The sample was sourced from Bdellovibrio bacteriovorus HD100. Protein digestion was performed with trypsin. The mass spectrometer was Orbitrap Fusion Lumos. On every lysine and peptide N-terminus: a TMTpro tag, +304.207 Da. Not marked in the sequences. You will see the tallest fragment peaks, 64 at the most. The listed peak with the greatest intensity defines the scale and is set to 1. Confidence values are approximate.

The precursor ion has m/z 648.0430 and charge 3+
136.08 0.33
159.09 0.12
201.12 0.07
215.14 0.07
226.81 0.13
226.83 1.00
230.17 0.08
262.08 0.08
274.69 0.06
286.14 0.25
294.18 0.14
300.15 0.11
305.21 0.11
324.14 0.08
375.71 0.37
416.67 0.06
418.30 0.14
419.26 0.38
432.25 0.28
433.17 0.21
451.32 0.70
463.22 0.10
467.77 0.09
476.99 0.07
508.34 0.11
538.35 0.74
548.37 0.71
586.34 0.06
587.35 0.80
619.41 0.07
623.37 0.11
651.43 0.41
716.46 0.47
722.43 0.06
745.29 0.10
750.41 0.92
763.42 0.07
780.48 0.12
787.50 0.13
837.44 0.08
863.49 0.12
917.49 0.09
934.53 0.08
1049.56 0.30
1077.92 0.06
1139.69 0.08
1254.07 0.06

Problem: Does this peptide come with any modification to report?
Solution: No, none to report.

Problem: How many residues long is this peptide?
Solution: Residue count: 12.

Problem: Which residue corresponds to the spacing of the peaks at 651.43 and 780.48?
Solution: The observed gap, 129.05, agrees with the residue mass of glutamate (E), 129.04.

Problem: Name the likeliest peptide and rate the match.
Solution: NPAYLADLELSK [99%]

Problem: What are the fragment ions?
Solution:
ion	m/z
y1	451.32
y2	538.35
y3	651.43
y4	780.48
b1	419.26
b3	587.35
b4	750.41
b5	863.49
b6	934.53
b7	1049.56
int(LS)	201.12
int(LAD)	300.15
int(YLAD)	463.22
imm Y	136.08
intact tag	305.21